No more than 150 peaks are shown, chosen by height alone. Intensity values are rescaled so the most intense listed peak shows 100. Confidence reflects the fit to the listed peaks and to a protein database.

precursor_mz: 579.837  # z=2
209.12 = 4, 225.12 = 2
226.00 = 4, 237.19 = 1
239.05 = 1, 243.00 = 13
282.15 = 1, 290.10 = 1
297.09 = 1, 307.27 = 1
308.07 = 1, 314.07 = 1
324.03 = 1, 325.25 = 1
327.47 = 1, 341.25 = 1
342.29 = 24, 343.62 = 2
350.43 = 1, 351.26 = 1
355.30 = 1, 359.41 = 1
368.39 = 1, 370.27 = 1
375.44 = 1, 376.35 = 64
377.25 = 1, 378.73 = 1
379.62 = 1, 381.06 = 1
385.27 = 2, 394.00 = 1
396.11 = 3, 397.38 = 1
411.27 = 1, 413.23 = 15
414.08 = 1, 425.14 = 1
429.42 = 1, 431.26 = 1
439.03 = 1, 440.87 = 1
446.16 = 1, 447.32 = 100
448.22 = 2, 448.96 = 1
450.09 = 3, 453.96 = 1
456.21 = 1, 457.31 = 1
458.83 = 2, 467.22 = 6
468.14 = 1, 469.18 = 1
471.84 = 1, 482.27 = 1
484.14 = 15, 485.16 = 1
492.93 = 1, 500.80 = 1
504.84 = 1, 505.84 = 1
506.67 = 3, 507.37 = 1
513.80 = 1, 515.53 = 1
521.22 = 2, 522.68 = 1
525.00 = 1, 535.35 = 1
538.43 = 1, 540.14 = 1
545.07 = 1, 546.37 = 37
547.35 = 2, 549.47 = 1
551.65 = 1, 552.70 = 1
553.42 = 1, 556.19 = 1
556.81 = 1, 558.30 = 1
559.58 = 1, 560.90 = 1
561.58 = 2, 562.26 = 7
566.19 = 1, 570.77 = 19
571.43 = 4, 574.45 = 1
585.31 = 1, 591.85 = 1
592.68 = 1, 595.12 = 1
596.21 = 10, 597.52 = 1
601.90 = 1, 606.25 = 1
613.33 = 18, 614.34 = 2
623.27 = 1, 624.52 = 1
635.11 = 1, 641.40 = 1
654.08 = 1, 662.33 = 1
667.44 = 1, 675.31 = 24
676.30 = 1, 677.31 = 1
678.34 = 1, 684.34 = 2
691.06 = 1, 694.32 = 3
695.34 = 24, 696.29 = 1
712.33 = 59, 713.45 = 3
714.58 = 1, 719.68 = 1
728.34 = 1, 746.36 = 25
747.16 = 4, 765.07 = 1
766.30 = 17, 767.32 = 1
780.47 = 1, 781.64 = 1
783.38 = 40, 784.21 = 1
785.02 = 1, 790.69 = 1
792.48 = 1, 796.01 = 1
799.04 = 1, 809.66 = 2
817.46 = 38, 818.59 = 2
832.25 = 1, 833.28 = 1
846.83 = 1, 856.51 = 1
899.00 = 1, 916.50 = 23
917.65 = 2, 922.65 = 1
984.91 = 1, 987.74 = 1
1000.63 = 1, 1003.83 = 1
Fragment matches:
  376.35 y1
  447.32 y2
  546.37 y3
  675.31 y4
  746.36 y5
  817.46 y6
  916.50 y7
  458.83 y7^2+
  243.00 b2
  342.29 b3
  413.23 b4
  484.14 b5
  613.33 b6
  712.33 b7
  783.38 b8
  226.00 b2-NH3
  396.11 b4-NH3
  467.22 b5-NH3
  596.21 b6-NH3
  694.32 b7-H2O
  695.34 b7-NH3
  766.30 b8-NH3
  684.34 a7
  570.77 precursor-H2O^2+
  377.25 y1 isotope
  414.08 b4 isotope
  448.22 y2 isotope
  468.14 b5-NH3 isotope
  485.16 b5 isotope
  547.35 y3 isotope
  614.34 b6 isotope
  676.30 y4 isotope
  696.29 b7-NH3 isotope
  713.45 b7 isotope
  767.32 b8-NH3 isotope
  784.21 b8 isotope
  818.59 y6 isotope
  917.65 y7 isotope
Possible identities: {"NQVAAEVAK(tmt)": "99%"}
Modified residues: a TMT 6/10/11-plex tag on K9 | Chemical formula: C47[13C]4H88N13[15N]O16 | Backbone bonds with an ion: 7 of 8 | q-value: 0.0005 | Protein match: Methionine--tRNA ligase, cytoplasmic (Mars1, Q68FL6) | Position in protein: 869-877 | Organism: Mus musculus | Measured neutral mass: 1157.659 Da

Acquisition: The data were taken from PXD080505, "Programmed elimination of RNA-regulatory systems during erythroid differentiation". Species listed for the study: Homo sapiens and Mus musculus. The sample: material: sorted blood reticulocytes; method: TMT multiplexed, SPS-MS3 with FAIMS; fraction: BPRP fraction 05. The enzyme used for digestion was trypsin. Fragmentation mode: CID. Fragment m/z values are accurate only to about 0.5.